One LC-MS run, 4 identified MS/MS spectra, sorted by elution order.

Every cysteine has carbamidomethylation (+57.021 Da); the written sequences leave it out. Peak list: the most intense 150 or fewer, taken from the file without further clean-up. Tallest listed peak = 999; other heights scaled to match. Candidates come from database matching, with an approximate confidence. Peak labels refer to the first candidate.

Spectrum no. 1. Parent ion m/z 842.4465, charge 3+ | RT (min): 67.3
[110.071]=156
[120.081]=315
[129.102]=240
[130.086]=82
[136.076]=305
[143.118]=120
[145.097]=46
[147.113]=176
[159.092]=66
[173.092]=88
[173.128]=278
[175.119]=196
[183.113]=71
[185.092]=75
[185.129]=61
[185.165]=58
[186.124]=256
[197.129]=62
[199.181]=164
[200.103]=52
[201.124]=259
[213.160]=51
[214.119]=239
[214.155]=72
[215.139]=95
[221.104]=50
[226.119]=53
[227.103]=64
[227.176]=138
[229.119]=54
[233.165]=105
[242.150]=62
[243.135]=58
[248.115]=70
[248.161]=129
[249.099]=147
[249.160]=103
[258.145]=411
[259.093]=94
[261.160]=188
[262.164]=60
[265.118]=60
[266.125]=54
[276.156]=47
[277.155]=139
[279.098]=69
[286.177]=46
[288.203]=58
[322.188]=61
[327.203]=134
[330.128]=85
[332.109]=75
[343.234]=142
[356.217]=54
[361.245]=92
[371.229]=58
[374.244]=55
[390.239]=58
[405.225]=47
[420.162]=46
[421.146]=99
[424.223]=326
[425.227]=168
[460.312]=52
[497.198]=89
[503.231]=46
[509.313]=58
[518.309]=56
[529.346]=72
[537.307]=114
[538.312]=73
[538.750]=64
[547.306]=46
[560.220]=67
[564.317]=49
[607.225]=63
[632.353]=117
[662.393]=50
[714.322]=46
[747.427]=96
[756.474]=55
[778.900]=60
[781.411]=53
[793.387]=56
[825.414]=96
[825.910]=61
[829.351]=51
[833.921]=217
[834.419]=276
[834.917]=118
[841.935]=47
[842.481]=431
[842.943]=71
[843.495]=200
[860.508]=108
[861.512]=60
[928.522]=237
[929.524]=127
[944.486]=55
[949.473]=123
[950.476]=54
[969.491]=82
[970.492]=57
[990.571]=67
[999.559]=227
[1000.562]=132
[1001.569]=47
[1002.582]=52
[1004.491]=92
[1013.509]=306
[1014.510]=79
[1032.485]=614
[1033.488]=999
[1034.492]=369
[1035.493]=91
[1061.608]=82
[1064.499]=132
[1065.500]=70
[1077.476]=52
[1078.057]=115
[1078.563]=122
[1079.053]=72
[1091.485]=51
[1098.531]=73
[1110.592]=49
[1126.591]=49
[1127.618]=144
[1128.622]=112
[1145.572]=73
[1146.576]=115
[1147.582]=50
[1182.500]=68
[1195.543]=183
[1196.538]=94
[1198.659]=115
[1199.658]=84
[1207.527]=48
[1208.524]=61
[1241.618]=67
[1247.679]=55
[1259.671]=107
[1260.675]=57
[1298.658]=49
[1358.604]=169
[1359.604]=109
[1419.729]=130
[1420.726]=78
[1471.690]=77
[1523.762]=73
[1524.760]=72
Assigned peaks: imm H (110.071) | y1-H2O (129.102) | y1-NH3 (130.086) | imm Y (136.076) | y1 (147.113) | a2 (173.128) | b2-H2O (183.113) | b2 (201.124) | b3 (258.145) | y2 (276.156) | a4 (343.234) | b4 (371.229) | y6 (781.411) | y16(2+) (944.486) | y8 (969.491) | y8 isotope (970.492) | b10 (1002.582) | y19(2+) (1078.057) | y19(2+) isotope (1078.563) | y9 (1098.531) | y11 (1298.658) | y13 (1523.762) | y13 isotope (1524.760)
Candidates, best first: {"SLGIPVAHLNPQSLESTYQTIEK": "90%"}
PTMs: none
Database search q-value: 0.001
Neutral mass: 2524.318 Da
Stretches of unproven order: S1-L2, P5-A7, H8-N10, P11-Q12, S13-L14, S16-T17, Y18-I21
Further peaks fit a co-eluting peptide: FLYLIPNYQNPSGR (2+), giving y1 (175.119) | b2 (261.160) | b3 (424.223) | b4 (537.307) | y9 (1032.485) | y10 (1145.572)

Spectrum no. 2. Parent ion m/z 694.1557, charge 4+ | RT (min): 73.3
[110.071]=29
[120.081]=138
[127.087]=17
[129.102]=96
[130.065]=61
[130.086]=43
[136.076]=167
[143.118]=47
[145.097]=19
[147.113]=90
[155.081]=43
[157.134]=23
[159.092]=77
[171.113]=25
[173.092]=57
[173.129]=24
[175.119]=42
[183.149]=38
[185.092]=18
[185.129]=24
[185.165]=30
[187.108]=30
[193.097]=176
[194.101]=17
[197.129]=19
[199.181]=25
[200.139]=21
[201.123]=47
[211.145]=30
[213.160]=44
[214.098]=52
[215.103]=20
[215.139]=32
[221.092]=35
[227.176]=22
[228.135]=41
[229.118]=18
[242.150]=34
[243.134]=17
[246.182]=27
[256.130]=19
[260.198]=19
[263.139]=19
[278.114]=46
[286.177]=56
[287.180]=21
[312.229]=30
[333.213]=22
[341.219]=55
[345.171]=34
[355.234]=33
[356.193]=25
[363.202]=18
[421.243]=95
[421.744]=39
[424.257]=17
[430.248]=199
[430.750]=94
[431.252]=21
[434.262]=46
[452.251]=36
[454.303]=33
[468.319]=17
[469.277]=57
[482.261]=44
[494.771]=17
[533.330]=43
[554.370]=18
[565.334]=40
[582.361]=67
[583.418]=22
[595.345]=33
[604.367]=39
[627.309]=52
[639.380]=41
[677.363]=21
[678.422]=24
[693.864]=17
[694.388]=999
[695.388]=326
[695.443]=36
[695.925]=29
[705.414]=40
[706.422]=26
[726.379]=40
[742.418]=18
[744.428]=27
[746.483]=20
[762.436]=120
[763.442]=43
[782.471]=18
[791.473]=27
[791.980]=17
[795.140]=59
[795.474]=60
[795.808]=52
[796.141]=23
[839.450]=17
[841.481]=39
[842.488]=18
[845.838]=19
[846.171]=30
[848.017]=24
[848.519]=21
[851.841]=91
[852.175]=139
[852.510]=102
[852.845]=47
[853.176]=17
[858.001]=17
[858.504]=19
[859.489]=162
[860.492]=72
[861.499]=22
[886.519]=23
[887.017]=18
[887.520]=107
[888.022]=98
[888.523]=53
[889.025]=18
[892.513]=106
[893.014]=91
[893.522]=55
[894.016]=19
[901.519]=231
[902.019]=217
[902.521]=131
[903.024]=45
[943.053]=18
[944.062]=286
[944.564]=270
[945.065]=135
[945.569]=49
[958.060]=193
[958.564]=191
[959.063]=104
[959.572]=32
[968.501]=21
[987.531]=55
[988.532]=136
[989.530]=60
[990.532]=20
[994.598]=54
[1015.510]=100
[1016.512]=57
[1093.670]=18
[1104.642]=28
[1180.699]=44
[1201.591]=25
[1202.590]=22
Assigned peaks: y1-H2O (129.102) | y1-NH3 (130.086) | imm Y (136.076) | y1 (147.113) | a2 (193.097) | a2 isotope (194.101) | b2 (221.092) | y2 (246.182) | internal-PGT (256.130) | b3 (278.114) | y3 (333.213) | y9-H2O(2+) (421.243) | y9-H2O(2+) isotope (421.744) | y9(2+) (430.248) | y9(2+) isotope (430.750) | y9(2+) 2nd isotope (431.252) | y4 (434.262) | y5 (533.330) | y6 (604.367) | y7 (705.414) | y7 isotope (706.422) | y8-H2O (744.428) | y8 (762.436) | y8 isotope (763.442) | y23(3+) (795.140) | y23(3+) isotope (795.474) | y23(3+) 2nd isotope (795.808) | y23(3+) 3rd isotope (796.141) | y9-H2O (841.481) | y9-H2O isotope (842.488) | y25(3+) (851.841) | y25(3+) isotope (852.175) | y25(3+) 2nd isotope (852.510) | y25(3+) 3rd isotope (852.845) | b16(2+) (858.001) | b16(2+) isotope (858.504) | y9 (859.489) | y9 isotope (860.492) | y9 2nd isotope (861.499) | b17-H2O(2+) (892.513) | b17-H2O(2+) isotope (893.014) | b17-H2O(2+) 2nd isotope (893.522) | b17-H2O(2+) 3rd isotope (894.016) | b17(2+) (901.519) | b17(2+) isotope (902.019) | b17(2+) 2nd isotope (902.521) | b17(2+) 3rd isotope (903.024) | b18(2+) (958.060) | b18(2+) isotope (958.564) | b18(2+) 2nd isotope (959.063) | b18(2+) 3rd isotope (959.572)
Candidates, best first: {"GYGITLGNSLRRILLSSLPGTAVTSVK": "99%"}
PTMs: none
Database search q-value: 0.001
Neutral mass: 2772.594 Da
Stretches of unproven order: G1-Y2, T5-S16

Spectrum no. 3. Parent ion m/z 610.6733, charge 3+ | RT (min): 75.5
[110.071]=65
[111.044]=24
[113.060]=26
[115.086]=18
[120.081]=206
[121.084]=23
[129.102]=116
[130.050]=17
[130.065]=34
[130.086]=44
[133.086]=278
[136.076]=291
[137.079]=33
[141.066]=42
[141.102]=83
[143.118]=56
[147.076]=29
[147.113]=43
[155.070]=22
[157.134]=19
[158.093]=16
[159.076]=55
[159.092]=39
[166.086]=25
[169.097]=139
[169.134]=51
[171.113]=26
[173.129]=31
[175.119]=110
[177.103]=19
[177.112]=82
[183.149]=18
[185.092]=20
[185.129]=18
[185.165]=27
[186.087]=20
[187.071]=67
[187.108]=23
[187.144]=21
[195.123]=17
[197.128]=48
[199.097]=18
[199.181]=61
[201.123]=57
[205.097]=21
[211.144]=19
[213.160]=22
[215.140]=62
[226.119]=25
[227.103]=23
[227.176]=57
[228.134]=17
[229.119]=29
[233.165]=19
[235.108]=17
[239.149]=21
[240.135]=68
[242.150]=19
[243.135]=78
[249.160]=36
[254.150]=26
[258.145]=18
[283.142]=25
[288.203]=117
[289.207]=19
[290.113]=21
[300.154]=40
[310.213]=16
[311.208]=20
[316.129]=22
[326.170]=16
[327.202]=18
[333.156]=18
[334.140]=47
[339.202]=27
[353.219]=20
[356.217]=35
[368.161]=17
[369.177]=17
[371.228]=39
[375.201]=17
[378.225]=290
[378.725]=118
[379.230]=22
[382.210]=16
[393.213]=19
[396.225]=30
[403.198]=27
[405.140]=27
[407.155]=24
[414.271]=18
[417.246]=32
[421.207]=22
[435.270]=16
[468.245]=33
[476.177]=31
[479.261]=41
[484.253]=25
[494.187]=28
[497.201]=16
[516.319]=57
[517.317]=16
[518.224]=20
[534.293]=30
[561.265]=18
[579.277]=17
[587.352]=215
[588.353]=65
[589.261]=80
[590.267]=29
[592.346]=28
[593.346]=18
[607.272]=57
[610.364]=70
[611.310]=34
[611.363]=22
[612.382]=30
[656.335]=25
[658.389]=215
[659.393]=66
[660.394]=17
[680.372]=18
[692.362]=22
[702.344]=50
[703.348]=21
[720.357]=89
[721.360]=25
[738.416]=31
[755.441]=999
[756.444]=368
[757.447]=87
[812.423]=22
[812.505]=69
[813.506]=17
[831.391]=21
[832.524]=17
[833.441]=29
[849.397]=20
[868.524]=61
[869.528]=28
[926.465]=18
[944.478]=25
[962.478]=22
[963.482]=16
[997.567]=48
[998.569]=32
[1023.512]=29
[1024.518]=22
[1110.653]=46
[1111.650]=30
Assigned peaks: imm Y (136.076) | imm Y isotope (137.079) | internal-PA-CO (141.102) | internal-AV-CO (143.118) | y1-NH3 (158.093) | a2 (159.076) | internal-PA (169.097) | internal-AV (171.113) | internal-SI-CO (173.129) | y1 (175.119) | internal-IP-CO (183.149) | b2 (187.071) | internal-II-CO (199.181) | internal-SI (201.123) | internal-IP (211.144) | internal-LE-CO (215.140) | internal-II (227.176) | internal-VE (229.119) | internal-PAA (240.135) | internal-AAV (242.150) | internal-LE (243.135) | internal-GSI (258.145) | y2 (288.203) | y2 isotope (289.207) | internal-AVE (300.154) | internal-PAAV (339.202) | internal-IPAA (353.219) | internal-ILE (356.217) | internal-GSII (371.228) | y7(2+) (378.225) | y7(2+) isotope (378.725) | y7(2+) 2nd isotope (379.230) | b4 (407.155) | y3 (417.246) | internal-YGSI (421.207) | internal-PAAVE (468.245) | b5-H2O (476.177) | b5 (494.187) | y4 (516.319) | a6 (579.277) | y5 (587.352) | y5 isotope (588.353) | b6-H2O (589.261) | b6-H2O isotope (590.267) | b6 (607.272) | y6 (658.389) | y6 isotope (659.393) | y6 2nd isotope (660.394) | a7 (692.362) | b7-H2O (702.344) | b7-H2O isotope (703.348) | b7 (720.357) | b7 isotope (721.360) | y7-NH3 (738.416) | y7 (755.441) | y7 isotope (756.444) | y7 2nd isotope (757.447) | b8 (833.441) | y8 (868.524) | y8 isotope (869.528) | b9-H2O (944.478) | b9 (962.478) | b9 isotope (963.482) | y9 (997.567) | y9 isotope (998.569) | y10 (1110.653) | y10 isotope (1111.650)
Candidates, best first: {"ADYGSIILEIPAAVELR": "99%"}
PTMs: none
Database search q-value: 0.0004
Neutral mass: 1828.998 Da
Stretches of unproven order: A1-D2, Y3-G4

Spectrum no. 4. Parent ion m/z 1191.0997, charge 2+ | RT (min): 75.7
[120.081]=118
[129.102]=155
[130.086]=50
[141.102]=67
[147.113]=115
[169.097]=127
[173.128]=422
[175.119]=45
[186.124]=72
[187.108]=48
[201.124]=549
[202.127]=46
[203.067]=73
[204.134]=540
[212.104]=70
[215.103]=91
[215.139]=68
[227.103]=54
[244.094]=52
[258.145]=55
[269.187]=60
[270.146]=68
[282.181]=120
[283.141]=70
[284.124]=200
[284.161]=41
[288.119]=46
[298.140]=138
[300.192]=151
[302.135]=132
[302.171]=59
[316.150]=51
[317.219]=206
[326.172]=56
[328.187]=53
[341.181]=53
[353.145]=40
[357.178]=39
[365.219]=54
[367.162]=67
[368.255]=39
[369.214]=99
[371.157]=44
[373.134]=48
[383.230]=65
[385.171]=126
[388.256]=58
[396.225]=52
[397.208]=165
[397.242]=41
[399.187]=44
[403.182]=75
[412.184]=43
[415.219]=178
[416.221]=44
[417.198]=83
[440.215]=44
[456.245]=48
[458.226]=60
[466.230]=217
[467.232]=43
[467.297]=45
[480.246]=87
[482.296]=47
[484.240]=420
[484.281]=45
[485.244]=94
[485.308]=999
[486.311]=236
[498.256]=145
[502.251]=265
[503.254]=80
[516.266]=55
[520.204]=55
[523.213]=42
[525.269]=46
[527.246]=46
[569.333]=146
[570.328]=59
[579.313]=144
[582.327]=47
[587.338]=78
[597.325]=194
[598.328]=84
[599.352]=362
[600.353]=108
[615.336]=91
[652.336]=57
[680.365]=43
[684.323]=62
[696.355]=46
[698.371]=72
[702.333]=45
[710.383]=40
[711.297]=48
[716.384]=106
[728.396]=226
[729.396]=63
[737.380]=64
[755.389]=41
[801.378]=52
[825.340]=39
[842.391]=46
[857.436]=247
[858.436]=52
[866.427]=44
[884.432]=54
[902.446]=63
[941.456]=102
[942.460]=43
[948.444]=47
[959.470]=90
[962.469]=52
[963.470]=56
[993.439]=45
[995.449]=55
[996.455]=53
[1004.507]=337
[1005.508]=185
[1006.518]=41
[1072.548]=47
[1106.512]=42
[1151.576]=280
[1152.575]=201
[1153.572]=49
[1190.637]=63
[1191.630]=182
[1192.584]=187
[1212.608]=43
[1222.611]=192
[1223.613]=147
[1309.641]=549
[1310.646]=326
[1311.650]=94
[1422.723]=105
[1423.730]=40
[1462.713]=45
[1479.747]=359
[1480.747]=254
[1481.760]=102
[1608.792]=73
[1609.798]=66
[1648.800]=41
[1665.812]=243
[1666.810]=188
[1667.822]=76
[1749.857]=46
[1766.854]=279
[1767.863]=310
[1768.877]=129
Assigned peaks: imm F (120.081) | y1-H2O (129.102) | y1-NH3 (130.086) | internal-PA-CO (141.102) | y1 (147.113) | internal-PA (169.097) | a2 (173.128) | y2-H2O (186.124) | y2-NH3 (187.108) | b2 (201.124) | b2 isotope (202.127) | internal-DS (203.067) | y2 (204.134) | internal-NP (212.104) | internal-VD (215.103) | internal-IT (215.139) | internal-EN (244.094) | internal-GLS (258.145) | b3-H2O (282.181) | internal-NPA (283.141) | internal-VDS-H2O (284.124) | internal-SIT-H2O (284.161) | internal-TGE (288.119) | internal-DSI-H2O (298.140) | b3 (300.192) | internal-VDS (302.135) | internal-SIT (302.171) | internal-DSI (316.150) | y3 (317.219) | internal-IVD (328.187) | internal-GEGL (357.178) | internal-EEN (373.134) | y4 (388.256) | internal-NPAI (396.225) | b4-H2O (397.208) | internal-ENPA (412.184) | b4 (415.219) | b4 isotope (416.221) | internal-DSIT (417.198) | b5-H2O (484.240) | b5-H2O isotope (485.244) | y5 (485.308) | y5 isotope (486.311) | b5 (502.251) | b5 isotope (503.254) | internal-FEEN (520.204) | y6-NH3 (582.327) | a6 (587.338) | b6-H2O (597.325) | b6-H2O isotope (598.328) | y6 (599.352) | y6 isotope (600.353) | b6 (615.336) | b7-H2O (698.371) | y7-H2O (710.383) | b7 (716.384) | y7 (728.396) | y7 isotope (729.396) | b8-H2O (755.389) | y8 (857.436) | y8 isotope (858.436) | b9-H2O (884.432) | b9 (902.446) | b10-H2O (941.456) | b10-H2O isotope (942.460) | b10 (959.470) | y9 (1004.507) | y9 isotope (1005.508) | y9 2nd isotope (1006.518) | b11 (1072.548) | y10 (1151.576) | y10 isotope (1152.575) | y10 2nd isotope (1153.572) | b13-H2O (1212.608) | y11 (1222.611) | y11 isotope (1223.613) | y12 (1309.641) | y12 isotope (1310.646) | y12 2nd isotope (1311.650) | y13 (1422.723) | y13 isotope (1423.730) | y14-NH3 (1462.713) | y14 (1479.747) | y14 isotope (1480.747) | y14 2nd isotope (1481.760) | y15 (1608.792) | y15 isotope (1609.798) | y16-NH3 (1648.800) | y16 (1665.812) | y16 isotope (1666.810) | y16 2nd isotope (1667.822) | y17 (1766.854) | y17 isotope (1767.863) | y17 2nd isotope (1768.877)
Candidates, best first: {"SIVDSITGEGLSAFFEENPAIGK": "99%"}
PTMs: none
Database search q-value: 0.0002
Neutral mass: 2380.185 Da
Stretches of unproven order: S1-I2

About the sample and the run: The peptides come from proteins digested with trypsin. The measurements used Orbitrap Exploris 480 as the mass spectrometer and HCD for fragmentation.